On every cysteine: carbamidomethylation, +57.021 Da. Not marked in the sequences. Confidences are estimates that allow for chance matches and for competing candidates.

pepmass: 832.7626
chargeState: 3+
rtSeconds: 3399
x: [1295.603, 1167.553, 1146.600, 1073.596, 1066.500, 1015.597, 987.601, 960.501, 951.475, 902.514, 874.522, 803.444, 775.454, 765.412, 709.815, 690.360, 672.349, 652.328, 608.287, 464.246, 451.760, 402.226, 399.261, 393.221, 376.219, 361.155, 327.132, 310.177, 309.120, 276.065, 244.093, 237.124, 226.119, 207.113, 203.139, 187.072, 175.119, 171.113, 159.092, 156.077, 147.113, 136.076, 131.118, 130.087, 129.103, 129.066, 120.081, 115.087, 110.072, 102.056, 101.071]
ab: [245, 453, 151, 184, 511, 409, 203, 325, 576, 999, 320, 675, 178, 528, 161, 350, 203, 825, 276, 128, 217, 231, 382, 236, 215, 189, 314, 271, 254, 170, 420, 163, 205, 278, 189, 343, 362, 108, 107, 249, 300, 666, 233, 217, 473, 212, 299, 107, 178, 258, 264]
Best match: RMTISTLVLGEGATDGEISTTSTR
Confidence: 99%
Chemical formula: C102H178N30O40S
Calculated mass: 2495.2537 Da
Bond coverage: 12 of 23
Neutral mass: 2495.266 Da
Residues the ladder does not order: R1-T6, G10-E11, G12-A13, G16-E17, S19-T20, T21-T23
Fragment annotation: 175.12 y1, 464.25 y4, 652.33 y6, 765.41 y7, 951.48 y9, 1066.50 y10, 1167.55 y11, 1295.60 y13, 690.36 b6, 803.44 b7, 402.23 b7(2+), 902.51 b8, 451.76 b8(2+), 1015.60 b9, 672.35 b6-H2O, 393.22 b7-H2O(2+), 775.45 a7, 874.52 a8, 987.60 a9, 101.07 internal-GA-CO, 129.07 internal-GA, 171.11 internal-LG, 187.07 internal-GE, 244.09 internal-GEG, 102.06 E immonium

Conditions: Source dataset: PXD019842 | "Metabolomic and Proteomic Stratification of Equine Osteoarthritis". The sample was sourced from Equus caballus. Sample details: material: synovial fluid; extract: ProteoMiner depleted. The digesting enzyme was trypsin. The mass spectrometer was Q Exactive.